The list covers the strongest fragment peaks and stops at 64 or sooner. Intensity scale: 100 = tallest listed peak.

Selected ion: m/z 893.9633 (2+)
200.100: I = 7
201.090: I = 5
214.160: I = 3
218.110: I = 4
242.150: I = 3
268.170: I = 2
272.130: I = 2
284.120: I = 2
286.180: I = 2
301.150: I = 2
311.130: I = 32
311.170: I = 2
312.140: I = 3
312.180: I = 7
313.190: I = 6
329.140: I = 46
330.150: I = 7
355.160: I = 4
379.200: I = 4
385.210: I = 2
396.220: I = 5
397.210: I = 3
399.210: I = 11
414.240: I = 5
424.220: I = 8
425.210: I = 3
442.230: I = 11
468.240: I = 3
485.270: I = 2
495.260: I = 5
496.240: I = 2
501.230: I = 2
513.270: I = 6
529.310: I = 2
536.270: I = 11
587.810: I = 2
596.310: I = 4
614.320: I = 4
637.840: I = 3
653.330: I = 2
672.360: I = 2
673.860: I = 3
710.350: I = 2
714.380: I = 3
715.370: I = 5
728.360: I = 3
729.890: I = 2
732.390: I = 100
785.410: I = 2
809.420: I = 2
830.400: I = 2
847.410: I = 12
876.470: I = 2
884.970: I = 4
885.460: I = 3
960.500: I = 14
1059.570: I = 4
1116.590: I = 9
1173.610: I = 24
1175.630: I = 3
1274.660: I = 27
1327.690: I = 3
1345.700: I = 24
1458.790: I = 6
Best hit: EAQIATGGVIDPVHSHR
Chance of being right: 99%
Elemental formula: C76H123N25O25; Monoisotopic mass: 1785.9122 Da; Precursor error: -0.1 ppm; Matched intensity: 85%; Bonds covered: 13 of 16; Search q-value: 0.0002; Termini: one end was not made by the enzyme
Assignments: 732.390 -> y6 | 329.140 -> b3 | 311.130 -> b3-H2O | 1274.660 -> y12 | 1345.700 -> y13 | 1173.610 -> y11 | 960.500 -> y8 | 847.410 -> y7 | 399.210 -> y3 | 442.230 -> b4 | 536.270 -> y4 | 1116.590 -> y10 | 424.220 -> b4-H2O | 312.180 -> y2 | 513.270 -> b5 | 313.190 -> AQI internal | 1458.790 -> y14 | 201.090 -> b2 | 715.370 -> y6-NH3 | 495.260 -> b5-H2O | 1059.570 -> y9 | 596.310 -> b6-H2O | 884.970 -> p-H2O^2 | 614.320 -> b6 | 728.360 -> b8 | 637.840 -> y12^2 | 885.460 -> p-NH3^2 | 1327.690 -> y13-H2O | 242.150 -> QI internal | 714.380 -> y6-H2O | 425.210 -> b4-NH3 | 809.420 -> b9-H2O | 710.350 -> b8-H2O | 485.270 -> a5 | 729.890 -> y14^2 | 785.410 -> y15-NH3^2 | 830.400 -> y7-NH3 | 653.330 -> b7-H2O | 385.210 -> GVID internal | 496.240 -> b5-NH3 | 301.150 -> a3

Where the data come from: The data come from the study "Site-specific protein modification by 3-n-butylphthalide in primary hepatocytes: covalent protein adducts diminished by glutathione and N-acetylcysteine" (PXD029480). The sample was taken from Rattus norvegicus. Enzyme used for proteolysis: trypsin. Spectra from Q Exactive HF-X.